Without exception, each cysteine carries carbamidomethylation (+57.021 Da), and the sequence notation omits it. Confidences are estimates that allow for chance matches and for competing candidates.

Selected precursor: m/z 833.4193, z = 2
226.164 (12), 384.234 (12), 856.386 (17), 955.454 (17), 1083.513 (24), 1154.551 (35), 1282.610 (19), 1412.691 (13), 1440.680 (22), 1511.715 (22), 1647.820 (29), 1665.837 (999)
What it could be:
- SR[Label:13C(6)15N(4)]WETGEVQAQSAAK[Label:13C(6)15N(2)]	99%
Monoisotopic mass: 1664.8237 Da
Intensity explained: 98%
From protein: Lymphocyte-specific protein 1 (LSP1, P33241)
Species: Homo sapiens
Precursor neutral mass: 1664.824 Da
Marked peaks:
mz,ion
226.16,y2
384.23,y4
1412.69,y13
856.39,b7
955.45,b8
1083.51,b9
1154.55,b10
1282.61,b11
1440.68,b13
1511.72,b14
1665.84,precursor

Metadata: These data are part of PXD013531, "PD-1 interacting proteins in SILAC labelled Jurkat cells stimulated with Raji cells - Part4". Species of origin: Homo sapiens. The sample: strain: Jurkat T cells with heavy-labelled Raji B cells; material: PD-1-OST affinity-purified complexes from cell lysate; extract: Strep-Tactin affinity purification. The digesting enzyme was trypsin. Data acquired on Orbitrap Fusion Lumos. The peak lists were processed by MaxQuant, which moves fragments of known charge to their 1+ m/z.